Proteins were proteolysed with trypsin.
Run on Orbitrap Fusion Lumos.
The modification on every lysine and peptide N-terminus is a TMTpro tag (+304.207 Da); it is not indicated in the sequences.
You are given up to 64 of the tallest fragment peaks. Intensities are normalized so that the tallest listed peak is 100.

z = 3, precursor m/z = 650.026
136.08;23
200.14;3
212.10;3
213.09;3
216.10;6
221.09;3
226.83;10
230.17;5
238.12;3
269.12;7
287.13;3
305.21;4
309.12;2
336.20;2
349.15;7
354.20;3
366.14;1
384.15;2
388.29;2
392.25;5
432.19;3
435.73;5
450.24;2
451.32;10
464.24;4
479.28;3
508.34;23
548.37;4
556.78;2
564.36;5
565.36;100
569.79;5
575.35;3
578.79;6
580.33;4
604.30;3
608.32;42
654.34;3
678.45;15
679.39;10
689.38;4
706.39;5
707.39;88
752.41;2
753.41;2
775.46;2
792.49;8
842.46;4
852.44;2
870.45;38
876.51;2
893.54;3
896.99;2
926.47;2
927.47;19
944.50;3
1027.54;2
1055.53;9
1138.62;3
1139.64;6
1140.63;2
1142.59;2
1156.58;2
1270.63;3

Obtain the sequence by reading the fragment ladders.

Precursor m/z = 650.026, charge = 3+, neutral mass = 1947.056 Da.

From the C-terminus, the y series, with water plus one proton (19.018) as its origin:
y1 451.32: +432.30 = K(+304.21)
y2 508.34: +57.02 = G
y3 565.36: +57.02 = G
y4 678.45: +113.09 = L/I
y5 792.49: +114.04 = N
y6 893.54: +101.05 = T
Subtract the last y ion from the whole peptide (MH+): 1054.52 = an unresolved gap

The b ladder begins at 1.007 (a proton) and is read from the N-terminus:
b1 392.25: +391.24 = S with the terminal +304.21
b2 479.28: +87.03 = S
b3 608.32: +129.04 = E
b4 707.39: +99.07 = V
b5 870.45: +163.06 = Y
b6 927.47: +57.02 = G
b7 1055.53: +128.06 = Q
b8 1156.58: +101.05 = T
b9 1270.63: +114.05 = N

Match: SSEVYGQTNIGGK, calculated mass 1947.056 Da. Telling L from I takes more than these masses.

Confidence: 99%
Assigned peaks: 451.32 y1 +K | 508.34 y2 +G | 565.36 y3 +G | 678.45 y4 +I | 792.49 y5 +N | 893.54 y6 +T | 392.25 b1 +S | 479.28 b2 +S | 608.32 b3 +E | 707.39 b4 +V | 870.45 b5 +Y | 927.47 b6 +G | 1055.53 b7 +Q | 1156.58 b8 +T | 1270.63 b9 +N | 775.46 y5-NH3 | 876.51 y6-NH3 | 689.38 b4-H2O | 852.44 b5-H2O | 580.33 a3 | 679.39 a4 | 842.46 a5 | 1027.54 a7 | 216.10 int(TN) | 221.09 int(YG) | 269.12 int(GQT-H2O) | 287.13 int(GQT) | 349.15 int(YGQ) | 136.08 immonium Y | 305.21 intact tag